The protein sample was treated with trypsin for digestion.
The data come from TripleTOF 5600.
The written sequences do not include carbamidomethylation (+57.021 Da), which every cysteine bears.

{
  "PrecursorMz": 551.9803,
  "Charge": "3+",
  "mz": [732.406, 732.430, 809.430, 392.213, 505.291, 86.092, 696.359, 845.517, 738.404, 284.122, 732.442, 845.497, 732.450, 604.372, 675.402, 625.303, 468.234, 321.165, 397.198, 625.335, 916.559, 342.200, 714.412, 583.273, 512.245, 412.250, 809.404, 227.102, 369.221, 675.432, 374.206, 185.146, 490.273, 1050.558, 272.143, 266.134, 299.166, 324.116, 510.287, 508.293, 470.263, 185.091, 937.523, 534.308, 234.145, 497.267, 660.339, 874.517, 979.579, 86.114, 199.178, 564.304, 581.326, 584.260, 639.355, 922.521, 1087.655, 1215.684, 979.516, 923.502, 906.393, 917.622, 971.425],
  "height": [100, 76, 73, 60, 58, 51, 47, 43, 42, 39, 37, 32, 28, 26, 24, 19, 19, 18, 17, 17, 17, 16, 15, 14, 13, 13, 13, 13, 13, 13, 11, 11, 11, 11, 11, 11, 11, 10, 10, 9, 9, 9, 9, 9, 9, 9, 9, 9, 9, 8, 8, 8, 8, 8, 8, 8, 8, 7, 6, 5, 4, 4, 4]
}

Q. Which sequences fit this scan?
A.
1. ILDPEGLALGAVIASSK | confident

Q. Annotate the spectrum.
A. y8 (732.43) | b8 (809.43) | y4 (392.21) | y5 (505.29) | y9 (845.52) | b7 (738.40) | PEG internal (284.12) | y6 (604.37) | y7 (675.40) | y10 (916.56) | b3 (342.20) | y8-18 (714.41) | y4-18 (374.21) | y2 (234.15) | a2 (199.18) | PEGLAL internal (581.33) | b9 (922.52) | y13 (1215.68)

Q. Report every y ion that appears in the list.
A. y2, y4, y5, y6, y7, y8, y9, y10 and y13.

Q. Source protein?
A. pre-rRNA 2'-O-ribose RNA methyltransferase FTSJ3 (FTSJ3, Q8IY81), residues 662 to 678.